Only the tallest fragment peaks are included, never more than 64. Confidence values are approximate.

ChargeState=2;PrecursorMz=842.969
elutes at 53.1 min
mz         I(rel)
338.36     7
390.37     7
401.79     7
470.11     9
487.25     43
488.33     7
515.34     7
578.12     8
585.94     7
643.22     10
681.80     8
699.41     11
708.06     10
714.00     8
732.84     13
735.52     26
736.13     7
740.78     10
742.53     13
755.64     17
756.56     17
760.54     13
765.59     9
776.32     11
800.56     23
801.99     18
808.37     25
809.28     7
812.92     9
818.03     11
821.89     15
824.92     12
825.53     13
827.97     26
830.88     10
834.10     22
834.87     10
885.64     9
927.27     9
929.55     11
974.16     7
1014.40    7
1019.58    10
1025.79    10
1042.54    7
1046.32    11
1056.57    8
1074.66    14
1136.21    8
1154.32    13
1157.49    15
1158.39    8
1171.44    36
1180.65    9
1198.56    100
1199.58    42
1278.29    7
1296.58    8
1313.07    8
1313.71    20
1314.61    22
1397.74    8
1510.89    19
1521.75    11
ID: SKRDPSEEIEILLR (very strong, 99%)
Formula: C72H125N21O25
Calculated monoisotopic mass: 1683.9155 Da
Intensity explained: 44%
Bonds covered: 9 of 13
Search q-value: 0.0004
Order not shown by the fragments: S1-K2, P5-E7
Matched peaks: 885.64: y7, 1198.56: y10, 1313.71: y11, 735.52: y12(2+), 487.25: b4, 800.56: b7, 929.55: b8, 1042.54: b9, 1171.44: b10, 1397.74: b12, 699.41: b12(2+), 1510.89: b13, 1180.65: y10-18, 1296.58: y11-17, 470.11: b4-17, 834.10: prec-18(2+), 488.33: b4 13C, 1199.58: y10 13C

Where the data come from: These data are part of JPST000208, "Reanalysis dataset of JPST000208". The sample was taken from Homo sapiens. Conditions of this sample: material: cultured cells; health: colorectal cancer; mixed cell lines: SW480 (non-metastatic) and SW620 (metastatic). The enzyme used for digestion was trypsin. Tandem mass spectra were obtained on LTQ Orbitrap Velos. MS2 resolution: low (0.5 m/z tolerance).